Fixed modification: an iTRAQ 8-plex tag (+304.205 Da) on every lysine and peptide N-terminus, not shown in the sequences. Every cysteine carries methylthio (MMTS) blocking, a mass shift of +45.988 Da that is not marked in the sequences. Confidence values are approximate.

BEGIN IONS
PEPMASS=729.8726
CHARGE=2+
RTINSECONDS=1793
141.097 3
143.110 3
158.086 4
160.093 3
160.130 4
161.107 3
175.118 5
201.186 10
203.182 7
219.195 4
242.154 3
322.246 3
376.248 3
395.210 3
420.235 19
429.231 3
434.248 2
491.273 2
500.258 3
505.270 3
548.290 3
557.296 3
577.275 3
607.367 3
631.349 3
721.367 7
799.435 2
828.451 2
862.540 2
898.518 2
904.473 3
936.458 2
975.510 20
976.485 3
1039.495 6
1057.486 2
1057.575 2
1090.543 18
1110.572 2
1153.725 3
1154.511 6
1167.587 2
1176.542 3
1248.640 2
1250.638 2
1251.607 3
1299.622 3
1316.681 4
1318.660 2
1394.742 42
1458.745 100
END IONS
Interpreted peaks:
175.118 y1
395.210 y3
1039.495 y9
420.235 b1
491.273 b2
548.290 b3
936.458 b6
721.367 parent-NH3++
Best hit: DAGM(ox)QLQGYR, 0.90
Mods: oxidation on M4; Chemical formula: C54[13C]7H99N18[15N]O20S; Theoretical neutral mass: 1457.7240 Da; Explained intensity: 13%; Bonds covered: 6 of 9; Protein: Aspartate aminotransferase, mitochondrial (GOT2, P00505); Position in protein: 171-180; Species: Homo sapiens; Observed mass: 1457.731 Da

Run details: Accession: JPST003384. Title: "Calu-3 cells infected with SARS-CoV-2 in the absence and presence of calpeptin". Sampled organism(s): Homo sapiens. Sample details: strain: Calu-3; material: cells. For digestion, trypsin was used. Acquisition was done on TripleTOF 5600.